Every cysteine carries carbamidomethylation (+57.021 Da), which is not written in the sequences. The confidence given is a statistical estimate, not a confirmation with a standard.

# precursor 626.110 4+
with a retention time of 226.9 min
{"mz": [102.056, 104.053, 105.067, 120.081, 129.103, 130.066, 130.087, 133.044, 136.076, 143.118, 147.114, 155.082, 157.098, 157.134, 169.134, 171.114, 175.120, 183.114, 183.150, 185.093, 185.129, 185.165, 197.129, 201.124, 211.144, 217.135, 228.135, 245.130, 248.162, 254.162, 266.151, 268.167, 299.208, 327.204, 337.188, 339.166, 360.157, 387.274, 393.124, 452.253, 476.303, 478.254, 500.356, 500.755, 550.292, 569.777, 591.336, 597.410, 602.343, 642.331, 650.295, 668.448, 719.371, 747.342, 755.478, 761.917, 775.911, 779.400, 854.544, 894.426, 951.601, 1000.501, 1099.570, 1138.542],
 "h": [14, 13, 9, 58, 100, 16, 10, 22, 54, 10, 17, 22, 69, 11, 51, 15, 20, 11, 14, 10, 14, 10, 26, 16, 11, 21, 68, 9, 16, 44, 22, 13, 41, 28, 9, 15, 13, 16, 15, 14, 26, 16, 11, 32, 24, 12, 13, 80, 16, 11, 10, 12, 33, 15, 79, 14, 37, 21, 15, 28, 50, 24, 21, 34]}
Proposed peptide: PRPPPGPWDVPSPGLPVSAPILVR
Match confidence: very high, 99%
Modifications: none | Elemental formula: C118H185N31O29 | Intensity explained: 40% | Backbone bonds with an ion: 14 of 23 | From protein: Cyclic GMP-AMP synthase (CGAS, Q8N884) | Protein positions: 132-155 | Organism: Homo sapiens | Precursor neutral mass: 2500.411 Da
Explained peaks: 175.120 = y1; 387.274 = y3; 500.356 = y4; 597.410 = y5; 299.208 = y5(2+); 668.448 = y6; 755.478 = y7; 854.544 = y8; 951.601 = y9; 476.303 = y9(2+); 254.162 = b2; 602.343 = b6; 1000.501 = b9; 500.755 = b9(2+); 1099.570 = b10; 550.292 = b10(2+); 642.331 = b12(2+); 719.371 = b14(2+); 775.911 = b15(2+); 268.167 = int(PGL); 339.166 = int(PSPG); 452.253 = int(PSPGL); 650.295 = int(PPGPWD)

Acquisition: Sample: Homo sapiens. Conditions of this sample: material: cell line; strain: IGROV1. Proteolysis was carried out with trypsin. Fragmented by HCD.